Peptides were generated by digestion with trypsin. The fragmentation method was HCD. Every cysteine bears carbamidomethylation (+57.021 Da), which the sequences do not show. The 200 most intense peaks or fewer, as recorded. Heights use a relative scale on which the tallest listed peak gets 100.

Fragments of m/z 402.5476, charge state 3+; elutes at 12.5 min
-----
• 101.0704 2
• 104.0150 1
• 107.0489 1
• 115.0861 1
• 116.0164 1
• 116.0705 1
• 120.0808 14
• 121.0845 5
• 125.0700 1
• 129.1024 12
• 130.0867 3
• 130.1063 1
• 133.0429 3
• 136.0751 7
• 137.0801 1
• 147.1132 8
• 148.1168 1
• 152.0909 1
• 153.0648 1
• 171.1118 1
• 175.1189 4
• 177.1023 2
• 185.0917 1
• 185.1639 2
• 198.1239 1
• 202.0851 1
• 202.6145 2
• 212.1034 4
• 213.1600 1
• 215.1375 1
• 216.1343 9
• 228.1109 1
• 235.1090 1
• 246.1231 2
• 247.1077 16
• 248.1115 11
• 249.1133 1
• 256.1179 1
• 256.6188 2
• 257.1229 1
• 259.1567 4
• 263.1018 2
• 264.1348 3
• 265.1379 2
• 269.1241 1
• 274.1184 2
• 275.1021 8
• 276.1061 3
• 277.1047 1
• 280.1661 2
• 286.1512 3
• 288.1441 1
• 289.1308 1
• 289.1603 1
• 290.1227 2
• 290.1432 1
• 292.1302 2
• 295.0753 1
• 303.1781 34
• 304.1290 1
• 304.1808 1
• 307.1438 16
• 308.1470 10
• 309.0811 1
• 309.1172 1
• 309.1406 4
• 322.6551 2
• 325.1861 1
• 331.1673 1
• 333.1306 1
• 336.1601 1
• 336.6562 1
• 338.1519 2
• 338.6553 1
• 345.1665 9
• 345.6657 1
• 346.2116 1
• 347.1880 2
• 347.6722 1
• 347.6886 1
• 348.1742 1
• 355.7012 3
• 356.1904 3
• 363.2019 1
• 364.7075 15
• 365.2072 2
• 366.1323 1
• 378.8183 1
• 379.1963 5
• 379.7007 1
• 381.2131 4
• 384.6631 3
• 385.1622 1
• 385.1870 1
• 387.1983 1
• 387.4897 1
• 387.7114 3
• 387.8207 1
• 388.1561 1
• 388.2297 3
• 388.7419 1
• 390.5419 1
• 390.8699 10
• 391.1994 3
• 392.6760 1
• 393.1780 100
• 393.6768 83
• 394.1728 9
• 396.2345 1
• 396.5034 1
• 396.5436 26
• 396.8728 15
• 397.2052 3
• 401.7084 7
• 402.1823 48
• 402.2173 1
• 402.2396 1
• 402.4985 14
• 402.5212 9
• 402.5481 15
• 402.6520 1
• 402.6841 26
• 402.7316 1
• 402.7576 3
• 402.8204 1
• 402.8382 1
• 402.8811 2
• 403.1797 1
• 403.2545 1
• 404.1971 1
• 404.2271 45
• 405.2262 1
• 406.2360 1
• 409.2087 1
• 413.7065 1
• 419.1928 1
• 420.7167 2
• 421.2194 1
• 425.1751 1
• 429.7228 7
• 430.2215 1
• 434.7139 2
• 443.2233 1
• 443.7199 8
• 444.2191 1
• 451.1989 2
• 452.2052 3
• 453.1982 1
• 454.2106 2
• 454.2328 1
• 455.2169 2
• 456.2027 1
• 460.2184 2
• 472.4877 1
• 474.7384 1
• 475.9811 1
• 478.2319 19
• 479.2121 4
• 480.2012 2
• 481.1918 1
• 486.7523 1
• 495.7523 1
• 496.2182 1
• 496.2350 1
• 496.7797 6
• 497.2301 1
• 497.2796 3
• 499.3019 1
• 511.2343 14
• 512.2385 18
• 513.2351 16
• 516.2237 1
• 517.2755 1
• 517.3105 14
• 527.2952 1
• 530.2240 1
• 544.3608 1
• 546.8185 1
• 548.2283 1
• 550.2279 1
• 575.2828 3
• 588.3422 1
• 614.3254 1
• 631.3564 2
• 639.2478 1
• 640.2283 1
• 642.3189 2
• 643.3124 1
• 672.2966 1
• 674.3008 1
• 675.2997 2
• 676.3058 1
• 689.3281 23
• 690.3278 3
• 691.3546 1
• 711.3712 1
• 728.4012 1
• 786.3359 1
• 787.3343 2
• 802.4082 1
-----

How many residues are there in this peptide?
Peptide length = 10 residues.

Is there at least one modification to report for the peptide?
Negative.

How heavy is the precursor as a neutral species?
From (m/z − 1.00728) × 3 we get 1204.621 Da.

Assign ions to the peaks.
m/z 175.12: y1 +R
m/z 303.18: y2 +Q
m/z 152.09: y2++
m/z 404.23: y3 +T
m/z 202.61: y3++
m/z 517.31: y4 +L
m/z 259.16: y4++
m/z 631.36: y5 +N
m/z 728.40: y6 +P
m/z 364.71: y6++
m/z 495.75: y8++ +FD
m/z 216.13: b2 +SK
m/z 363.20: b3 +F
m/z 478.23: b4 +D
m/z 575.28: b5 +P
m/z 288.14: b5++
m/z 689.33: b6 +N
m/z 345.17: b6++
m/z 802.41: b7 +L
m/z 286.15: y2-NH3
m/z 387.20: y3-NH3
m/z 499.30: y4-H2O
m/z 614.33: y5-NH3
m/z 711.37: y6-NH3
m/z 355.70: y6-H2O++
m/z 356.19: y6-NH3++
m/z 413.71: y7-NH3++
m/z 486.75: y8-H2O++
m/z 198.12: b2-H2O
m/z 460.22: b4-H2O
m/z 672.30: b6-NH3
m/z 336.16: b6-H2O++
m/z 336.66: b6-NH3++
m/z 443.22: b8-H2O++
m/z 443.72: b8-NH3++
m/z 396.54: precursor-H2O+++
m/z 396.87: precursor-NH3+++
m/z 402.55: precursor+++
m/z 212.10: internal PN
m/z 215.14: internal LT
m/z 235.11: internal FD-CO
m/z 263.10: internal FD
m/z 325.19: internal PNL
m/z 391.20: internal KFD
m/z 101.07: immonium Q
m/z 120.08: immonium F
m/z 304.18: y2 iso1
m/z 345.67: b6++ iso1
m/z 365.21: y6++ iso1
m/z 397.21: precursor-NH3+++ iso1
m/z 405.23: y3 iso1
m/z 444.22: b8-NH3++ iso1
m/z 690.33: b6 iso1

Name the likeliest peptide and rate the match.
SKFDPNLTQR
Probability: 99%

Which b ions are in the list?
b2, b3, b4, b5, b6 and b7.

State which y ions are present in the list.
y1, y2, y3, y4, y5, y6 and y8.

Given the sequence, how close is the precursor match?
Taking 402.5473 as the calculated m/z, the error equals +0.8 ppm.